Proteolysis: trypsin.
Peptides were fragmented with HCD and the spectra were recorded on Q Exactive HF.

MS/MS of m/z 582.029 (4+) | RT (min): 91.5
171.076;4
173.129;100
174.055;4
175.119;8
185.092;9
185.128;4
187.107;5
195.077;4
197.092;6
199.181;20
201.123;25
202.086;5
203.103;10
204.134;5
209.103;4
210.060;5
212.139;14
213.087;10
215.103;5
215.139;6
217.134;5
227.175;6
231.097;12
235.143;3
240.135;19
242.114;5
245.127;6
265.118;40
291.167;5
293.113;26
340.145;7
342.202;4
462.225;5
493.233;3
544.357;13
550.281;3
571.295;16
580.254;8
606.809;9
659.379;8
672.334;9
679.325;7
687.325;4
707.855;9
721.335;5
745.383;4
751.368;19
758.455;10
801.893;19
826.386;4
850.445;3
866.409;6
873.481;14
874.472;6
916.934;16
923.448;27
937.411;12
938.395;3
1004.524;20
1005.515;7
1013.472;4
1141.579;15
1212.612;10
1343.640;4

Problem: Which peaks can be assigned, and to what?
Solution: 544.357 = y_4+; 659.379 = y_5+ +D; 758.455 = y_6+ +V; 873.481 = y_7+ +D; 1004.524 = y_8+ +M; 1141.579 = y_9+ +H; 571.295 = y_9++; 1212.612 = y_10+ +A; 606.809 = y_10++; 1343.640 = y_11+ +M; 672.334 = y_11++; 707.855 = y_12++ +A; 751.368 = y_13++ +S; 801.893 = y_14++ +T; 866.409 = y_15++ +E; 916.934 = y_16++ +T; 201.123 = b_2+ +TV; 493.233 = b_4+ +YE; 173.129 = a_2+; 187.107 = internal-DV-CO; 203.103 = internal-ET-CO; 209.103 = internal-AH; 213.087 = internal-ET-H2O; 215.103 = internal-DV; 231.097 = internal-ET; 265.118 = internal-YE-CO; 293.113 = internal-YE; 340.145 = internal-MAH

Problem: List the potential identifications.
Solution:
- TVYETETSAMAHMDVDQIRK | confident

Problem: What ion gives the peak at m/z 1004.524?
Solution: That peak, m/z 1004.524, is y_8+: the last 8 residues (MDVDQIRK), charge 1+.

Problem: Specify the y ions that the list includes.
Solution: y4, y5, y6, y7, y8, y9, y10, y11, y12, y13, y14, y15 and y16.

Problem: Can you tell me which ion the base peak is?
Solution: Assignment for m/z 173.129: a_2+, i.e. the first 2 residues (TV), charge 1+, minus CO.